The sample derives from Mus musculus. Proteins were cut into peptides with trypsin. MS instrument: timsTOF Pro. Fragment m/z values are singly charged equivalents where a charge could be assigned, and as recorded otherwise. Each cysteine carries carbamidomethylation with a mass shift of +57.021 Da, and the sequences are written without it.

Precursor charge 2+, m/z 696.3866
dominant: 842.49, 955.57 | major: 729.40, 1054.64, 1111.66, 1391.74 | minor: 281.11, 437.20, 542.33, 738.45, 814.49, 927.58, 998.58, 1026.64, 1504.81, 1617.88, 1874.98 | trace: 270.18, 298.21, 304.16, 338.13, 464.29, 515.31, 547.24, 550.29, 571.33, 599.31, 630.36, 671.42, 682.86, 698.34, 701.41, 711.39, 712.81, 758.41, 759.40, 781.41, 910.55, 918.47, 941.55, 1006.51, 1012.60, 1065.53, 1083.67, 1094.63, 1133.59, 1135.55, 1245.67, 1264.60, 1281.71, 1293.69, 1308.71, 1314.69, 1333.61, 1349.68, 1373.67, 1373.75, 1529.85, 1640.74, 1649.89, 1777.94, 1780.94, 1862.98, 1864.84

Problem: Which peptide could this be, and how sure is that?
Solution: RPFGISALIVGFD
Probability: 0.99

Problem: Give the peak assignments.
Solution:
m/z 270.18: int. IVG
m/z 281.11: y_2
m/z 304.16: int. VGF
m/z 338.13: y_3
m/z 437.20: y_4
m/z 550.29: y_5
m/z 571.33: b_5
m/z 701.41: a_7
m/z 711.39: b_7-H2O
m/z 729.40: b_7
m/z 814.49: a_8
m/z 842.49: b_8
m/z 927.58: a_9
m/z 955.57: b_9
m/z 1026.64: a_10
m/z 1054.64: b_10
m/z 1083.67: a_11
m/z 1094.63: b_11-NH3
m/z 1111.66: b_11

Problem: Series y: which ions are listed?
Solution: y2, y3, y4 and y5.

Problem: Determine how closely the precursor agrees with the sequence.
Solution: Since the calculated m/z is 696.3877, the error works out to -1.6 ppm.

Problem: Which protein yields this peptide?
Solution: Proteasome subunit alpha type-8 (Psma8, Q9CWH6), residues 127 to 139; number of other genes with the same peptide: 1.

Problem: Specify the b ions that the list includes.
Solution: b5, b7, b8, b9, b10 and b11.